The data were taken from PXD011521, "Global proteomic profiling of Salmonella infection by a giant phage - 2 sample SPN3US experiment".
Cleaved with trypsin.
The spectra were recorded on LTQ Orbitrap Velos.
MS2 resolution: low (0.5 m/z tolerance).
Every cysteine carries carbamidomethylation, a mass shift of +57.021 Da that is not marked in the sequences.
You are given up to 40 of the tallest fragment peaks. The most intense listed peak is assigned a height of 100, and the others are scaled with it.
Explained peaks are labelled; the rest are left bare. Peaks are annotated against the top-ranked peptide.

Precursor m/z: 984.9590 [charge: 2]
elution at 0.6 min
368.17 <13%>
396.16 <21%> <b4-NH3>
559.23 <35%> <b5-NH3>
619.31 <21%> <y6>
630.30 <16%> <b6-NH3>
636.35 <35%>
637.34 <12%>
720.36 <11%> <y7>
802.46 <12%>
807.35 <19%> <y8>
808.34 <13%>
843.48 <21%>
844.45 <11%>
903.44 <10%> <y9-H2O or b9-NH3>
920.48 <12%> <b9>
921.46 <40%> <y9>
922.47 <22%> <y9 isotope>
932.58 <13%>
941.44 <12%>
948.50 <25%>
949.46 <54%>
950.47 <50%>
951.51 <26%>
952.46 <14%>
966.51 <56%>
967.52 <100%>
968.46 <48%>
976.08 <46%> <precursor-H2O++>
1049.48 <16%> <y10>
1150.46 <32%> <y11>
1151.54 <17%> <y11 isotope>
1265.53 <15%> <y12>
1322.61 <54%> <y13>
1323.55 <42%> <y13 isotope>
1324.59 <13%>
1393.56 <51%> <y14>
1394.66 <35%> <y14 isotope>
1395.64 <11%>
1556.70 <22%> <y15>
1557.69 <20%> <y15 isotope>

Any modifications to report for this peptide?
Negative.

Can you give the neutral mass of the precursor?
Evaluating 2 × (m/z − 1.00728) gives 1967.903 Da.

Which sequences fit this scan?
QGNIYAGDTQNSTSNAVTK
ID confidence: 0.99

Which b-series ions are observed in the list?
b9.

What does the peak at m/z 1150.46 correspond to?
The ion observed at m/z 1150.46 is y11. It represents the last 11 residues (TQNSTSNAVTK), charge 1+.

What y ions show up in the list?
y6, y7, y8, y9, y10, y11, y12, y13, y14 and y15.

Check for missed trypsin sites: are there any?
The peptide contains none.